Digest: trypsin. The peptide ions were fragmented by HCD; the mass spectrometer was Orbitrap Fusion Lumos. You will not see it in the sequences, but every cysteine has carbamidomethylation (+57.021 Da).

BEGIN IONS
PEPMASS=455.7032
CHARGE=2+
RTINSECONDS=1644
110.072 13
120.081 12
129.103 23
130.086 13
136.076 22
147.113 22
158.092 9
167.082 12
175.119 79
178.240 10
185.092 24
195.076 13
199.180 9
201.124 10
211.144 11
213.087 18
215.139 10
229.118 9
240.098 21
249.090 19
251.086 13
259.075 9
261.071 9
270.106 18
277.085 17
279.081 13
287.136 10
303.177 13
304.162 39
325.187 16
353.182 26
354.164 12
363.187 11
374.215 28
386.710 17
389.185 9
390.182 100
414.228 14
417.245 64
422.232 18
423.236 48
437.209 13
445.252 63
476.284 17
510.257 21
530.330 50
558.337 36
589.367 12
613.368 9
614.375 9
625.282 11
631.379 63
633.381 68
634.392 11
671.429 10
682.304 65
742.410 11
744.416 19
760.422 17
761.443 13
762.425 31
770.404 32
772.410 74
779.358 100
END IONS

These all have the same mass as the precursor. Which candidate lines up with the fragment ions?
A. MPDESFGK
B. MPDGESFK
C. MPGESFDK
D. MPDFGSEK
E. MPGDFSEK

E - MPGDFSEK. Matched b and y ions stand at 4 for A, 5 for B, 5 for C, 5 for D and 7 for E.

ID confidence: near certain
Assignments:
120.081 → immonium F
129.103 → y1-H2O
130.086 → y1-NH3
147.113 → y1
270.106 → PGD internal
363.187 → y3
390.182 → y7^2+
510.257 → y4
625.282 → y5
682.304 → y6
779.358 → y7
Probable second peptide in the scan: M(+15.99)ETLLER (2+), giving y1 175.119, b2 277.085, y2 304.162, y3 417.245, y4 530.330, y5 631.379, y6 760.422